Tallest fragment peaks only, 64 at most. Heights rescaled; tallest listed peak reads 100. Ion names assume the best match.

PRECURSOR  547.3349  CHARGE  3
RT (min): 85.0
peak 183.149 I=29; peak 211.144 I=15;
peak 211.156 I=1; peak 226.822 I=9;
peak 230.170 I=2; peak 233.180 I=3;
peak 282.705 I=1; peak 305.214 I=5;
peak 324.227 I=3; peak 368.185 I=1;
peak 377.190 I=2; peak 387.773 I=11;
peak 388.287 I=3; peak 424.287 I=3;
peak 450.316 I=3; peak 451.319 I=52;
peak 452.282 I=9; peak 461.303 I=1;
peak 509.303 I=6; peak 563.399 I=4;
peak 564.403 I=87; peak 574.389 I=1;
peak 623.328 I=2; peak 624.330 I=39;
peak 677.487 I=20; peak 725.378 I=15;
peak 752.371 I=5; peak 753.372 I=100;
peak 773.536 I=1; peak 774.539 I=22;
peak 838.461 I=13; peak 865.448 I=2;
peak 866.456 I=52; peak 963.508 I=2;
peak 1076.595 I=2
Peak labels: 753.372 [b4] | 564.403 [y2] | 451.319 [y1] | 866.456 [b5] | 624.330 [b3] | 183.149 [LP-CO internal] | 774.539 [y4] | 677.487 [y3] | 211.144 [LP internal] | 725.378 [a4] | 838.461 [a5] | 387.773 [y4^2] | 452.282 [b1] | 509.303 [b2] | 305.214 [intact tag] | 324.227 [LPI internal] | 424.287 [a1] | 1076.595 [b7] | 963.508 [b6] | 282.705 [y2^2]
Sequence: [+304.2071]-FGDELPILK[+304.2071] (confidence 99%)
Mods: a TMTpro tag on the N-terminus and a TMTpro tag on K9 | Calculated monoisotopic mass: 1638.9842 Da | Precursor error: -0.8 ppm | Bond coverage: 8 of 8 | Protein: Putative esterase/lipase (Bd0737, Q6MPV3) | Protein positions: 81-89 | Organism: Bdellovibrio bacteriovorus | Precursor neutral mass: 1638.983 Da | Residues the ladder does not order: none

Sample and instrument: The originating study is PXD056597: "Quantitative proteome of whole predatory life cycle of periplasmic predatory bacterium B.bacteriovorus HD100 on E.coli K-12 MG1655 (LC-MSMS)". The biological material was derived from Bdellovibrio bacteriovorus HD100. Experimental condition: strain: HD100 and K-12 MG1655; material: cell pellet; genotype: wild type; medium: Ca/HEPES buffer. Proteins were subjected to digestion with trypsin. For these measurements the instrument was Orbitrap Fusion Lumos.